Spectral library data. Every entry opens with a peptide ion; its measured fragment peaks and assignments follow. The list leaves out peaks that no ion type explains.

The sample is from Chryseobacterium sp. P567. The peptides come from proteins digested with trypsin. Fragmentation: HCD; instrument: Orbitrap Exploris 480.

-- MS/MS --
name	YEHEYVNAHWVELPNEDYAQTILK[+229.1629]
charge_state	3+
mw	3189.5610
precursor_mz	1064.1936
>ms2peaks
110.07 (I=895) = imm(H),
136.08 (I=200) = imm(Y),
159.09 (I=262) = imm(W),
212.10 (I=281) = internal PN,
230.17 (I=248) = cleaved tag,
265.12 (I=74) = a(2),
267.11 (I=169) = internal EH,
286.15 (I=60) = internal WV,
341.15 (I=258) = internal PNE,
376.28 (I=785) = y(1),
412.16 (I=111) = b(3)-H2O,
415.20 (I=65) = internal WVE,
430.17 (I=364) = b(3),
456.17 (I=506) = internal PNED,
489.36 (I=1000) = y(2),
531.22 (I=60) = a(4),
559.21 (I=236) = b(4),
572.25 (I=245) = b(9)++,
602.44 (I=519) = y(3),
619.24 (I=80) = internal PNEDY,
665.28 (I=178) = b(10)++,
665.79 (I=231) = b(10)++ isotope,
690.27 (I=79) = internal PNEDYA,
694.28 (I=64) = a(5),
703.49 (I=740) = y(4),
722.28 (I=179) = b(5),
779.34 (I=174) = b(12)++,
779.84 (I=310) = b(12)++ isotope,
813.53 (I=64) = y(5)-H2O,
814.53 (I=152) = y(5)-NH3,
821.34 (I=143) = b(6),
831.55 (I=403) = y(5),
902.59 (I=433) = y(6),
935.39 (I=95) = b(7),
1006.43 (I=314) = b(8),
1115.48 (I=95) = a(9),
1143.48 (I=190) = b(9),
1180.68 (I=126) = y(8),
1329.56 (I=78) = b(10),
1330.57 (I=104) = b(10) isotope,
1428.63 (I=82) = b(11),
1429.63 (I=89) = b(11) isotope,
1520.82 (I=220) = y(11),
1521.82 (I=274) = y(11) isotope,
1557.67 (I=130) = b(12),
1558.68 (I=174) = b(12) isotope,
1670.76 (I=117) = b(13),
1671.76 (I=170) = b(13) isotope
Probability correct: 99%